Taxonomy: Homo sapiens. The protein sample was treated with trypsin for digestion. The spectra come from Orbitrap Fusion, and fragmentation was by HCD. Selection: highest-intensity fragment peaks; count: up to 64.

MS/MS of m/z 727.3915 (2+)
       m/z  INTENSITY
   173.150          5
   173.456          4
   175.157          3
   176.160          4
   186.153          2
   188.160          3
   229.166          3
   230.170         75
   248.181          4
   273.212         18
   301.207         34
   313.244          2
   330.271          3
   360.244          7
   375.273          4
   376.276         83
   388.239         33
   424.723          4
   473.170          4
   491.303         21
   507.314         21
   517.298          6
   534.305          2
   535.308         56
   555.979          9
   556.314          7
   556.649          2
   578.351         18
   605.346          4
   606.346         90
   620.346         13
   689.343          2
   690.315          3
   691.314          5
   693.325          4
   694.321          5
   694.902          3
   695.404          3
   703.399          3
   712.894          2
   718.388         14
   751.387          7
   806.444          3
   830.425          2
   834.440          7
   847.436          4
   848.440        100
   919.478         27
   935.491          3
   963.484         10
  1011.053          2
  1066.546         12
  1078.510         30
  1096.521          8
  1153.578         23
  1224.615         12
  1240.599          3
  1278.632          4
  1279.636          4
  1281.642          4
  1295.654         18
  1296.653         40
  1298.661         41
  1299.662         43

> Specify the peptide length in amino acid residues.
The peptide is 9 residues long.

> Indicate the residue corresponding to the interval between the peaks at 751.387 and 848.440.
Spacing 97.053 -> proline (P), residue mass 97.053.

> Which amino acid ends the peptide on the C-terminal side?
K, that is, lysine.

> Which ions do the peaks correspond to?
y5 848.440, b4 606.346, y1 376.276, whole tag 230.170, b3 535.308, b1 301.207, b2 388.239, b8 1078.510, y6 919.478, y8 1153.578, y2 491.303, a3 507.314, a4 578.351, a1 273.212, precursor-H2O^2+ 718.388, y3 620.346, y7 1066.546, b7 963.484, y4 751.387, a2 360.244, b6 834.440, b3-H2O 517.298, internal PMED 473.170, y5^2+ 424.723, b5 703.399, a6 806.444, a7 935.491, y5-H2O 830.425

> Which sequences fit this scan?
[TMT6plex]-ASFAPMEDK[TMT6plex]
Estimated confidence: 0.99

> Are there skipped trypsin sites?
Missed cleavages: none.

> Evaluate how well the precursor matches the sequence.
Theoretical m/z = 727.3917, thus error = -0.3 ppm.

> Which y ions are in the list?
y1, y2, y3, y4, y5, y6, y7 and y8.